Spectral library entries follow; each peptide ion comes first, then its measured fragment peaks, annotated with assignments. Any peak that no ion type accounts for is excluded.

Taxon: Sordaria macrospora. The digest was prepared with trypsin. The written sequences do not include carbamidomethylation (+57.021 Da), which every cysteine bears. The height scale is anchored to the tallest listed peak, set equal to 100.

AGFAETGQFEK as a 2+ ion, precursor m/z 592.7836
mz 84.081 intens 4 <imm. K-NH3>
mz 101.071 intens 4 <a2+>
mz 120.081 intens 100 <imm. F>
mz 129.066 intens 3 <b2+>
mz 129.102 intens 4 <y1-H2O+>
mz 130.086 intens 3 <y1-NH3+>
mz 147.113 intens 8 <y1+>
mz 177.102 intens 7 <internal GF-CO>
mz 191.118 intens 9 <internal FA-CO>
mz 201.087 intens 6 <internal AE>
mz 205.097 intens 6 <internal GF>
mz 219.113 intens 8 <internal FA>
mz 258.147 intens 4 <y2-H2O+>
mz 276.133 intens 27 <b3+>
mz 287.134 intens 4 <internal TGQ>
mz 319.176 intens 5 <a4+>
mz 347.171 intens 4 <b4+>
mz 348.156 intens 2 <internal FAE>
mz 423.224 intens 13 <y3+>
mz 534.258 intens 3 <y4-NH3+>
mz 551.285 intens 2 <y4+>
mz 608.304 intens 17 <y5+>
mz 691.341 intens 2 <y6-H2O+>
mz 709.355 intens 37 <y6+>
mz 820.385 intens 10 <y7-H2O+>
mz 838.396 intens 34 <y7+>
mz 891.423 intens 4 <y8-H2O+>
mz 909.433 intens 41 <y8+>
mz 1113.524 intens 2 <y10+>
Probability: 99%